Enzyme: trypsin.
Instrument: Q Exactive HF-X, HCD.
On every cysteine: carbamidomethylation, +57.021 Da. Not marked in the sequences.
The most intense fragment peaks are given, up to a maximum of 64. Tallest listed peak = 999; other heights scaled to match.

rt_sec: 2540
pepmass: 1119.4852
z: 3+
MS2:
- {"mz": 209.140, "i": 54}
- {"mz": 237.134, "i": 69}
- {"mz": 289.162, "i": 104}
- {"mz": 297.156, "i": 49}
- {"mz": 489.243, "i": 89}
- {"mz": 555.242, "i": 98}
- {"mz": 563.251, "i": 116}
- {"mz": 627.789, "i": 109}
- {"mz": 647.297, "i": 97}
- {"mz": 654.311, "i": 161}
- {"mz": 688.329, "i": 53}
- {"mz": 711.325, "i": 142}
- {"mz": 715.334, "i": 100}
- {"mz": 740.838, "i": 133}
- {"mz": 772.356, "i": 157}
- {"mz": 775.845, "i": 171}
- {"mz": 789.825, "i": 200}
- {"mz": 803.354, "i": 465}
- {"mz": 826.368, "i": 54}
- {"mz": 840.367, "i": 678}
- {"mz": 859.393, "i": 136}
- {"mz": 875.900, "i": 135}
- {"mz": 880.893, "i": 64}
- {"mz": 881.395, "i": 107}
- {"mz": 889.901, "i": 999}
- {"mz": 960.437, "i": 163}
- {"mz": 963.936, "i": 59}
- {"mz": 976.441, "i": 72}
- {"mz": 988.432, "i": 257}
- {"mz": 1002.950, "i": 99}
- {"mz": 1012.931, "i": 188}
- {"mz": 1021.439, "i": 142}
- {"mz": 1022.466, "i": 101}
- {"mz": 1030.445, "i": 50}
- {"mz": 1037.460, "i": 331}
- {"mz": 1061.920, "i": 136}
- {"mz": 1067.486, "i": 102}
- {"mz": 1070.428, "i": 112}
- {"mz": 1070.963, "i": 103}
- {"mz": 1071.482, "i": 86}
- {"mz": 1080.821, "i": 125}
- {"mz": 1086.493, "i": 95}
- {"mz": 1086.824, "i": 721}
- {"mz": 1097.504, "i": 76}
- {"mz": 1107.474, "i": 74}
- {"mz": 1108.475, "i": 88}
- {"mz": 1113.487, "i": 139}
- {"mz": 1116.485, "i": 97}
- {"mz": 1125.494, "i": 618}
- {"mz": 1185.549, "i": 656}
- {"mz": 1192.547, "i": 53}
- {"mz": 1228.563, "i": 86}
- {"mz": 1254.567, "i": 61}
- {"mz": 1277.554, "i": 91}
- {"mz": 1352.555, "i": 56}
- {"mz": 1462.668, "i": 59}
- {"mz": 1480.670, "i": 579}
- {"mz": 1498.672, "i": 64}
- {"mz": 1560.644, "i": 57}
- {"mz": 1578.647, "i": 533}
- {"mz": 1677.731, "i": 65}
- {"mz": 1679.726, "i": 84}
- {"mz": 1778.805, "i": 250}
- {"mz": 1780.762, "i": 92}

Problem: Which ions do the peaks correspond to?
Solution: 289.16 -> y2, 297.16 -> internal PAQ, 489.24 -> y4, 555.24 -> internal PAQEE, 563.25 -> b10++, 627.79 -> y12-H3PO4++, 647.30 -> b12++, 654.31 -> internal PAQEEV, 688.33 -> b6, 711.33 -> b13++, 715.33 -> y6, 740.84 -> y14-H3PO4++, 772.36 -> y7, 775.85 -> b14++, 789.83 -> y14++, 803.35 -> b7, 840.37 -> b15++, 859.39 -> y8, 880.89 -> b16-H2O++, 881.40 -> b16-NH3++, 889.90 -> b16++, 960.44 -> y9, 988.43 -> b9, 1002.95 -> b18++, 1037.46 -> b19-H3PO4++, 1067.49 -> y20-H3PO4++, 1071.48 -> y10-NH3, 1086.82 -> parent-H3PO4+++, 1097.50 -> a10, 1107.47 -> b10-H2O, 1108.48 -> b10-NH3, 1113.49 -> parent-H2O+++, 1116.49 -> y20++, 1125.49 -> b10, 1185.55 -> y11, 1228.56 -> y23-H3PO4++, 1254.57 -> y12-H3PO4, 1277.55 -> y23++, 1352.56 -> y12, 1480.67 -> y14-H3PO4, 1560.64 -> y14-H2O, 1578.65 -> y14, 1677.73 -> y15, 1679.73 -> b15, 1778.81 -> b16

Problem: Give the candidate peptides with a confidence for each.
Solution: RSSEEVDGQHPAQEEVPES(+79.97)PQTSGPEAENR, probability 0.99

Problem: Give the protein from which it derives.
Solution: CapZ-interacting protein (RCSD1, Q6JBY9), residues 266 to 295.